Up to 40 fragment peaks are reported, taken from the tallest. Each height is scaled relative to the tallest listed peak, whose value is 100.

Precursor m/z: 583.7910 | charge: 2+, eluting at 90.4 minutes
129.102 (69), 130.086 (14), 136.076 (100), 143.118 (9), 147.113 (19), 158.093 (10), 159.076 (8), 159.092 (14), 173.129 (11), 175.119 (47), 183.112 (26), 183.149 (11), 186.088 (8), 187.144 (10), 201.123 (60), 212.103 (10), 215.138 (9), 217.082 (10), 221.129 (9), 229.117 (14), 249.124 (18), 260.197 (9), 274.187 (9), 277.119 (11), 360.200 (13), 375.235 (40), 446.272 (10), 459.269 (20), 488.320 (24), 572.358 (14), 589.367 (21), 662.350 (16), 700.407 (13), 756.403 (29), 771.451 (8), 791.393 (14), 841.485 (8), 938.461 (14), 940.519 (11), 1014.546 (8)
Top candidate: EVFETDWIK
ID confidence: confident
PTMs: none
Chemical formula: C55H79N11O17
Theoretical neutral mass: 1165.5655 Da
Explained intensity: 33%
Backbone bonds with an ion: 6 of 8
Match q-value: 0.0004
From protein: Thiazole synthase (thiG, Q1LS25)
Position in protein: 105-113
Neutral mass: 1165.567 Da
Stretches of unproven order: E1-V2, T5-D6
Fragment ions: 129.102 y1-H2O, 130.086 y1-NH3, 147.113 y1, 159.092 imm(W), 201.123 a2, 229.117 b2, 260.197 y2, 446.272 y3, 662.350 y5, 791.393 y6, 938.461 y7
Looks chimeric with: RAELASAGIAFTGAGGEAQLVANR [z=4] - 175.119 y1, 360.200 y3, 459.269 y4, 700.407 y6, 756.403 b8, 771.451 y7, 940.519 b10

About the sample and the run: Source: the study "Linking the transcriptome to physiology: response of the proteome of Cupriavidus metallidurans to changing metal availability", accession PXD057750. Sample origin: Cupriavidus metallidurans CH34. Experimental condition: medium: Tris-buffered mineral salt medium with sodium gluconate. Protein digestion was performed with trypsin. Fragment spectra were generated by HCD and measured on Orbitrap Exploris 480.